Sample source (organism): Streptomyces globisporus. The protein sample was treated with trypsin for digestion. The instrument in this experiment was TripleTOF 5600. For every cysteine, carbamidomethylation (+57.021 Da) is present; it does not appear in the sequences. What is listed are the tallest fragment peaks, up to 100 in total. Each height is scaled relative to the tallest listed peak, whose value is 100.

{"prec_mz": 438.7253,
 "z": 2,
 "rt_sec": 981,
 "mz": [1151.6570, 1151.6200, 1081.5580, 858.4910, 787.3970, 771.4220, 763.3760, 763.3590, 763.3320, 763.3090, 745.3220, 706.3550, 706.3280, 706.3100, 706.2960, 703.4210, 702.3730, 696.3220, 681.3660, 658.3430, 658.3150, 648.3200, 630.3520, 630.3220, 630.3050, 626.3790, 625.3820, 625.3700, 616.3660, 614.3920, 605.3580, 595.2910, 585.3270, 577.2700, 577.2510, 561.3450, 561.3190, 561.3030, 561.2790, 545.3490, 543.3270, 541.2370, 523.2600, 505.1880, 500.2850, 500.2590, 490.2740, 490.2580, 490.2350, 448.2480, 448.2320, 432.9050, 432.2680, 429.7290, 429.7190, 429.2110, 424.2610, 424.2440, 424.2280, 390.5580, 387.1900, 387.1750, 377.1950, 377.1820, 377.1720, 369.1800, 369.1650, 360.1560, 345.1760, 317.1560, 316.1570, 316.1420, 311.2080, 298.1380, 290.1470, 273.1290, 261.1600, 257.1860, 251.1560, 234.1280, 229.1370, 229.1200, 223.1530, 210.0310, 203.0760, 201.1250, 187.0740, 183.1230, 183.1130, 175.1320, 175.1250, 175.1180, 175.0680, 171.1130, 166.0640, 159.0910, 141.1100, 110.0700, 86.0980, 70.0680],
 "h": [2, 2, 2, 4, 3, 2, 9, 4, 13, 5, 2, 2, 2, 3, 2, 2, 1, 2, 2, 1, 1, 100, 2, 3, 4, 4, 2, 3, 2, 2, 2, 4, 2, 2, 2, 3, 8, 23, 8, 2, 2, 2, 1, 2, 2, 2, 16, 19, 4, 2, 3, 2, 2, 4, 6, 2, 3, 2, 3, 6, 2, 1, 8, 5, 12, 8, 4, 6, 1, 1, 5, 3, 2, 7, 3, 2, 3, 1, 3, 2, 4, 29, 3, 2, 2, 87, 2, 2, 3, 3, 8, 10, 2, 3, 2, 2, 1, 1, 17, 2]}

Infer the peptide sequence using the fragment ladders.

From precursor m/z 438.7253 and charge 2+, the neutral mass comes to 875.436 Da.

For the y series, read from the C-terminus and start from water plus a proton (19.018):
y1 175.1180: +156.1002 = R
y2 290.1470: +115.0290 = D
y3 377.1820: +87.0350 = S
y4 490.2580: +113.0760 = L/I
y5 561.3030: +71.0450 = A
y6 648.3200: +87.0170 = S
From the last y ion up to MH+: 228.12 = a gap (could be D + L/I, or E + V, in either order)

b ladder as read from the N-terminus, with a proton (1.007) as the base:
b2 229.1200: +228.1127 = a gap (could be D + L/I, or E + V, or M + P, in either order)
b4 387.1900: +158.0700 = a gap (could be A + S, or G + T, in either order)

So far the sequence reads <gap 228.1127>SALSDR, with masses in place of the unread parts. L is written for L/I.

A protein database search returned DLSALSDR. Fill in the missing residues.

DL weighs 228.111, for the gap of 228.1127.
Whole peptide: calculated 875.435 Da, measured 875.436.

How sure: 98%
Assignments:
  86.0980 immonium L/I
  175.1180 y1
  201.1250 a2
  229.1200 b2
  290.1470 y2
  298.1380 b3-H2O
  316.1570 y6-NH3++
  360.1560 y3-NH3
  369.1800 b4-H2O
  377.1820 y3
  387.1900 b4
  429.7190 p-H2O++
  490.2580 y4
  561.3030 y5
  630.3220 y6-H2O
  648.3200 y6